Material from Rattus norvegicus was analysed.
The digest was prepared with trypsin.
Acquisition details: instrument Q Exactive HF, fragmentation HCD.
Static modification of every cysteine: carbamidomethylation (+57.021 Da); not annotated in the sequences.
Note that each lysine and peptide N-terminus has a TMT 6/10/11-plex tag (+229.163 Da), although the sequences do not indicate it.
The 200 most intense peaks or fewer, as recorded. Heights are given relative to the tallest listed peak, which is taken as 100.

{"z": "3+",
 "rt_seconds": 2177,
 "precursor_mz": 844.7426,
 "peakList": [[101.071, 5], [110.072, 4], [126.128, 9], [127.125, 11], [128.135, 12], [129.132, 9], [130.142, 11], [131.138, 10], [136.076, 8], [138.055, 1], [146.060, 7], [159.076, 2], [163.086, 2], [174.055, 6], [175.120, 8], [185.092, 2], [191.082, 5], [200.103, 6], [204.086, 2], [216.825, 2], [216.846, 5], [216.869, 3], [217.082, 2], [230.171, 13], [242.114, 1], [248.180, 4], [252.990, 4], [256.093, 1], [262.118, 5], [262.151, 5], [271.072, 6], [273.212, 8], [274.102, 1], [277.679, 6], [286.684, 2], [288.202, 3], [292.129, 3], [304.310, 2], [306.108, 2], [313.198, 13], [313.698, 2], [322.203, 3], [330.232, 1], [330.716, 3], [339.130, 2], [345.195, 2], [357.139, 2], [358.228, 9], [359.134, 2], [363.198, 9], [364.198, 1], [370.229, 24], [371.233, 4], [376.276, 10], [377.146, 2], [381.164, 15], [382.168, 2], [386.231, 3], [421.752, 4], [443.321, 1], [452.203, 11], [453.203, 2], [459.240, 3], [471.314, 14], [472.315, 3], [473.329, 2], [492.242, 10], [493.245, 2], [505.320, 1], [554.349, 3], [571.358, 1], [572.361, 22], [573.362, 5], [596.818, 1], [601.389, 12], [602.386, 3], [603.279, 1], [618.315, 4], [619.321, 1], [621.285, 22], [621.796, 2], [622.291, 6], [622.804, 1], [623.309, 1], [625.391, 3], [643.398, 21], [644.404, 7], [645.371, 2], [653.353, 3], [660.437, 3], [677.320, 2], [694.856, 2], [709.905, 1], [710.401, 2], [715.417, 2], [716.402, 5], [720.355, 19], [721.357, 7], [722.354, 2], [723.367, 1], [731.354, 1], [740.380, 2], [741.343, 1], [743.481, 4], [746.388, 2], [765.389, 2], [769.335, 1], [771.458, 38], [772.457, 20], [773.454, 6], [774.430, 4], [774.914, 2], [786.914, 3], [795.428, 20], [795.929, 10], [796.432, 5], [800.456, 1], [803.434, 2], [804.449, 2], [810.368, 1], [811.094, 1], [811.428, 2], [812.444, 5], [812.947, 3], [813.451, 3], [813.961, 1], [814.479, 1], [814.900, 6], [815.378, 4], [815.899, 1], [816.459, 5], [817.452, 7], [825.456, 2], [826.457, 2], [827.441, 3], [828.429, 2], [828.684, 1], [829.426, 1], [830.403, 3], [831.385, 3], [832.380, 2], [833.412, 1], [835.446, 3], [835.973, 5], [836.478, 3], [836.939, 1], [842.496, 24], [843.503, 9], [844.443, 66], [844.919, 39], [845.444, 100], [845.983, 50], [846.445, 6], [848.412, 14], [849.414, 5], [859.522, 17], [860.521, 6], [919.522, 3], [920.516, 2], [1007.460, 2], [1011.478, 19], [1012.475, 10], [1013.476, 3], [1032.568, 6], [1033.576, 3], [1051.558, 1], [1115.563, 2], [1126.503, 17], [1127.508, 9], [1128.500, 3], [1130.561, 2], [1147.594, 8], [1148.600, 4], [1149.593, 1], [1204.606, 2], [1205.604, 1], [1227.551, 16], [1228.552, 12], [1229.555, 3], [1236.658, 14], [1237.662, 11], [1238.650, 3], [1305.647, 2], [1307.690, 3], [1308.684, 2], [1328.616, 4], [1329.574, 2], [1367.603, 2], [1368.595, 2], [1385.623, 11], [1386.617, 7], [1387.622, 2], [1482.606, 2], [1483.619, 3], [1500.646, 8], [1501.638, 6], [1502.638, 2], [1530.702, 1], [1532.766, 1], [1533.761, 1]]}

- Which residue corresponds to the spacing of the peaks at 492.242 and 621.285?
  The gap comes to 129.043. The residue that fits is glutamate (E), residue mass 129.043.

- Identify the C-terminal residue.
  Arginine, symbol R.

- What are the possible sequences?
  QITAQAW(+3.99)DGTTDYQVEETSR
Probability correct: 0.90

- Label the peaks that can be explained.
  175.120,y1
262.151,y2
363.198,y3
492.242,y4
621.285,y5
720.355,y6
848.412,y7
1011.478,y8
1126.503,y9
1227.551,y10
1385.623,y12
1500.646,y13
358.228,b1
471.314,b2
572.361,b3
643.398,b4
771.458,b5
842.496,b6
1032.568,b7
1147.594,b8
603.279,y5-H2O
830.403,y7-H2O
831.385,y7-NH3
1367.603,y12-H2O
1483.619,y13-NH3
554.349,b3-H2O
625.391,b4-H2O
1130.561,b8-NH3
330.232,a1
443.321,a2
159.076,internal GT
200.103,internal AQ
217.082,internal TD
256.093,internal DGT-H2O
262.118,internal AW(+3.99)
274.102,internal DGT
292.129,internal YQ
306.108,internal W(+3.99)D
377.146,internal AW(+3.99)D
101.071,Imm-Q
136.076,Imm-Y
230.171,tag ion
126.128,reporter
127.125,reporter
128.135,reporter
129.132,reporter
130.142,reporter
131.138,reporter
364.198,y3 iso1
472.315,b2 iso1
493.245,y4 iso1
573.362,b3 iso1
622.291,y5 iso1
644.404,b4 iso1
721.357,y6 iso1
722.354,y6 iso2
772.457,b5 iso1
773.454,b5 iso2
843.503,b6 iso1
849.414,y7 iso1
1012.475,y8 iso1
1013.476,y8 iso2
1033.576,b7 iso1
1127.508,y9 iso1
1148.600,b8 iso1
1228.552,y10 iso1
1229.555,y10 iso2
1368.595,y12-H2O iso1
1386.617,y12 iso1
1387.622,y12 iso2
1501.638,y13 iso1
1502.638,y13 iso2

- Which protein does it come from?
  17S U2 SnRNP complex component HTATSF1 (Htatsf1, A6KSQ2), residues 341 to 360.

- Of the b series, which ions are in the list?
  b1, b2, b3, b4, b5, b6, b7 and b8.

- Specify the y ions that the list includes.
  y1, y2, y3, y4, y5, y6, y7, y8, y9, y10, y12 and y13.